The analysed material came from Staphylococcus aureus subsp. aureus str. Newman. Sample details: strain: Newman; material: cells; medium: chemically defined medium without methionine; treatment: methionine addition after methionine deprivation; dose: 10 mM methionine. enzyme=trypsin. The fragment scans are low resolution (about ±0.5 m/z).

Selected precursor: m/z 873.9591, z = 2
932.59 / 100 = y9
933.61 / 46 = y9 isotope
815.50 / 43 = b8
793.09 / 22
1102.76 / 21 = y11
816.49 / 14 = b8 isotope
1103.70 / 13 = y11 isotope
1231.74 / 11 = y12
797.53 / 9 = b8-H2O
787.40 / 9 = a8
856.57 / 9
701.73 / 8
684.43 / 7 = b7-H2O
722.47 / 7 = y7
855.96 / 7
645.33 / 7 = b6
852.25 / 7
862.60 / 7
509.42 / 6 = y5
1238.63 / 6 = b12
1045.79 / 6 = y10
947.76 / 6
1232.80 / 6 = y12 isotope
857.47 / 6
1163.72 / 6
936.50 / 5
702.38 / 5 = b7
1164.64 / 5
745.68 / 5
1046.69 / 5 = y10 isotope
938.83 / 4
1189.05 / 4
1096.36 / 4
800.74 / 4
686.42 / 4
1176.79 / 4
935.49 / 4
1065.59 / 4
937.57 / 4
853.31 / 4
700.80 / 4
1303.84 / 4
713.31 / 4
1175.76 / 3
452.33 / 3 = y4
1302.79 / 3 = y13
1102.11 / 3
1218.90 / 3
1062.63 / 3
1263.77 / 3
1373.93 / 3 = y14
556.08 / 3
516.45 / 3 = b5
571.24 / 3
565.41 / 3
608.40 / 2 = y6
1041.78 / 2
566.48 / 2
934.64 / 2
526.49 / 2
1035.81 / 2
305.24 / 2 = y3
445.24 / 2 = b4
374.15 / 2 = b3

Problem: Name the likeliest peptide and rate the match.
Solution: MLEAAEGLPINVGFTGK
Reliability: 0.99
Lower-ranked matches: n/a

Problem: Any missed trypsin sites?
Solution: Missed sites: 0.

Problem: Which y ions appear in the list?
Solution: y3, y4, y5, y6, y7, y9, y10, y11, y12, y13 and y14.

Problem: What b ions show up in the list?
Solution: b3, b4, b5, b6, b7, b8 and b12.

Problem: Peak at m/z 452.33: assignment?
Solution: The annotation at m/z 452.33 is y4, which stands for the last 4 residues (FTGK), charge 1+.